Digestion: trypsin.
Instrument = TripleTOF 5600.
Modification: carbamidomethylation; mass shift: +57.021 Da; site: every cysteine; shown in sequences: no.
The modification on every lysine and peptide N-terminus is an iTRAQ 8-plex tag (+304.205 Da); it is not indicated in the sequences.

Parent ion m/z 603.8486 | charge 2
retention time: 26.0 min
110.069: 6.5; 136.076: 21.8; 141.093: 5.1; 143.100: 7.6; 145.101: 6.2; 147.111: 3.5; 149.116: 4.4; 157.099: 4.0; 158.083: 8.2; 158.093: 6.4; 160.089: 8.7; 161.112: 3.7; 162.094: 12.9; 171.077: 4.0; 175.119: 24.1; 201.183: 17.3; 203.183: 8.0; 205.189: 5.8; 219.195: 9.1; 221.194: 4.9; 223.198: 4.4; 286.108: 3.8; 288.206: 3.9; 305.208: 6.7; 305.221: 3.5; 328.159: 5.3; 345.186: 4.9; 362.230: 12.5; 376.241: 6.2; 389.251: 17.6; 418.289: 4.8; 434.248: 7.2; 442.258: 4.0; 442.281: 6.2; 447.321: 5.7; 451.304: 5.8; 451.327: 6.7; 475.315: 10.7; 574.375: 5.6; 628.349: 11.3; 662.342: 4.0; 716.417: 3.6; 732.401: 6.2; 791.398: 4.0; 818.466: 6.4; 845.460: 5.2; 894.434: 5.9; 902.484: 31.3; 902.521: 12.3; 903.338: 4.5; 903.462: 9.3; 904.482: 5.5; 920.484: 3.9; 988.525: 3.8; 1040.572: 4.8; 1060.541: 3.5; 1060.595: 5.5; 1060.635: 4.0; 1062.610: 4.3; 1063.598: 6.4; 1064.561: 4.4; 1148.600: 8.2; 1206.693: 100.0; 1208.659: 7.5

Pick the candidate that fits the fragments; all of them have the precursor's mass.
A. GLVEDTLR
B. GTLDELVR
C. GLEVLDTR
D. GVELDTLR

Selected: A, GLVEDTLR. Ion matches (b and y): 8 for A, 3 for B, 5 for C and 6 for D.

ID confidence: strong
What each peak is:
| m/z | ion |
|---|---|
| 1206.69 | p |
| 175.12 | y1 |
| 389.25 | y3 |
| 362.23 | b1 |
| 475.32 | b2 |
| 818.47 | b5 |
| 158.09 | y1-NH3 |
| 732.40 | y6 |
| 447.32 | a2 |
| 845.46 | y7 |
| 288.21 | y2 |